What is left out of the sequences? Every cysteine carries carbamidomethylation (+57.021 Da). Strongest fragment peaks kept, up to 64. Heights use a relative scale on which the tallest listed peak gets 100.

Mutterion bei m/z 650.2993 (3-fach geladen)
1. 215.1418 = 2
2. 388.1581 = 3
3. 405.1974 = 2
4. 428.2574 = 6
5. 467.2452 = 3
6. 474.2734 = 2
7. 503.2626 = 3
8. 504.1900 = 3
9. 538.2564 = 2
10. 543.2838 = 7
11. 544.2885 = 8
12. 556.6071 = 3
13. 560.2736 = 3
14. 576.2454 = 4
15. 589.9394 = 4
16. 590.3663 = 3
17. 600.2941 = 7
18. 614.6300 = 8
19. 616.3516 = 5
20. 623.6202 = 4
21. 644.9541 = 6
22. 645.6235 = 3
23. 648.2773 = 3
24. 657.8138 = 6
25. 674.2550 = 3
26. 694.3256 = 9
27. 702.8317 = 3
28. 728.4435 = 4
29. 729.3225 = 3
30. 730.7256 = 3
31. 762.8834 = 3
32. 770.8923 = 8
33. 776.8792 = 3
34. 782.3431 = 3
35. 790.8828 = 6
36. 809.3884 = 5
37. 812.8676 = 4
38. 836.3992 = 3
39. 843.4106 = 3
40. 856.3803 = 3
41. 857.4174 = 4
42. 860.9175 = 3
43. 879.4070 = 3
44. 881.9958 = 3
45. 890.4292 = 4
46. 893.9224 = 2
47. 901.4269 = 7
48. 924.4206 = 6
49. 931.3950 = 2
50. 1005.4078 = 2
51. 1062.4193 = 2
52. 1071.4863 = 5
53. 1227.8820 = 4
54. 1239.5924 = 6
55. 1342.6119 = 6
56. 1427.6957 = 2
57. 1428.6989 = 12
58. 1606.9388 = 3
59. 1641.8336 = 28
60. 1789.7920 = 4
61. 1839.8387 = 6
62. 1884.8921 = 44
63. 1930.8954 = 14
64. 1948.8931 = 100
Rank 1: M[Oxidation]CTLIDKFDEHDGPVR (prob. 0.99)
Modifications: oxidation on M1; Formula: C82H129N23O28S2; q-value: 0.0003; Protein: Coatomer subunit alpha (Copa, Q8CIE6); Protein's organism: Mus musculus
Peak identities:
1948.8931 → prec
1641.8336 → y14
770.8923 → y13 2+
901.4269 → y15 2+
543.2838 → y5
600.2941 → y10 2+
657.8138 → y11 2+
428.2574 → y4
924.4206 → y8
1342.6119 → b11-CH4SO
1071.4863 → y9
809.3884 → y7
504.1900 → b4-H2O
405.1974 → y7 2+
1427.6957 → y12

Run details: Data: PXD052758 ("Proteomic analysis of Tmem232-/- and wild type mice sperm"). Sample species: Mus musculus. Experimental condition: material: sperm from caudal epididymis; time: 8 weeks old; multiplexed genotypes: Tmem232 knockout and wild type. Proteins were digested with trypsin. Source instrument: timsTOF Pro. Multiply charged fragments may be listed at their singly charged m/z, since the data were charge-deconvoluted.